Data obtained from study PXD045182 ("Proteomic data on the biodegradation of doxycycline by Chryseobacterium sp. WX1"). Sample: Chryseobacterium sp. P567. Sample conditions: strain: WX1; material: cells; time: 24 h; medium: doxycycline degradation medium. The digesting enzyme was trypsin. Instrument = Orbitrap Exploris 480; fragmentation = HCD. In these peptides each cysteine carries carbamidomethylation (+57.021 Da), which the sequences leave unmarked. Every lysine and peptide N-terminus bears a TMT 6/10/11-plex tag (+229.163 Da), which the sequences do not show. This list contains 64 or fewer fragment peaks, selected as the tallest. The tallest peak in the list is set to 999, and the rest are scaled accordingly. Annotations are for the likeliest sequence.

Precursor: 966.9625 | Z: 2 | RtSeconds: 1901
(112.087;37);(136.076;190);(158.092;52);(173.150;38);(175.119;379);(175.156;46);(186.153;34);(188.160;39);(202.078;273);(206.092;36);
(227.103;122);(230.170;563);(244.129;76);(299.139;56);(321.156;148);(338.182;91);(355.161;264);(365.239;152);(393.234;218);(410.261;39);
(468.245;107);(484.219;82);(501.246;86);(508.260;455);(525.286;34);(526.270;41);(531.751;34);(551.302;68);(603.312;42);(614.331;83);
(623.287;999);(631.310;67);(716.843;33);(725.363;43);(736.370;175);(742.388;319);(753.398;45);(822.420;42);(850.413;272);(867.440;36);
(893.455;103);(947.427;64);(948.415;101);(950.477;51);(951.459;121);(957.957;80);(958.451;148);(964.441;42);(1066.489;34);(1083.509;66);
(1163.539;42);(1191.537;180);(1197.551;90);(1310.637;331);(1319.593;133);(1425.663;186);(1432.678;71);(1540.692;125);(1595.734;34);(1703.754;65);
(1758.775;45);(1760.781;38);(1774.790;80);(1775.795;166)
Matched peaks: {"175.119": "y1", "338.182": "y2", "501.246": "y3", "614.331": "y4", "742.388": "y5", "1083.509": "y8", "1197.551": "y9", "1310.637": "y10", "1425.663": "y11", "1540.692": "y12", "393.234": "b1", "508.260": "b2", "623.287": "b3", "736.370": "b4", "850.413": "b5", "1191.537": "b8", "1319.593": "b9", "1432.678": "b10", "1595.734": "b11", "158.092": "y1-NH3", "321.156": "y2-NH3", "484.219": "y3-NH3", "725.363": "y5-NH3", "950.477": "y7-H2O", "951.459": "y7-NH3", "1066.489": "y8-NH3", "947.427": "b6-H2O", "948.415": "b6-NH3", "365.239": "a1", "822.420": "a5", "1163.539": "a8", "957.957": "precursor-H2O++", "958.451": "precursor-NH3++", "227.103": "int(PE)", "355.161": "int(PEQ)", "468.245": "int(PEQL)", "631.310": "int(PEQLY)", "112.087": "imm(R-NH3)", "136.076": "imm(Y)", "230.170": "whole tag"}
Matches: {"YDDLNDPEQLYYR": "99%"}
PTMs: only the fixed ones; Monoisotopic mass: 1931.9104 Da; Mass error: +0.0 ppm; Explained intensity: 82%; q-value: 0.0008; Observed mass: 1931.910 Da; Order not fixed by the main ion series: D6-E8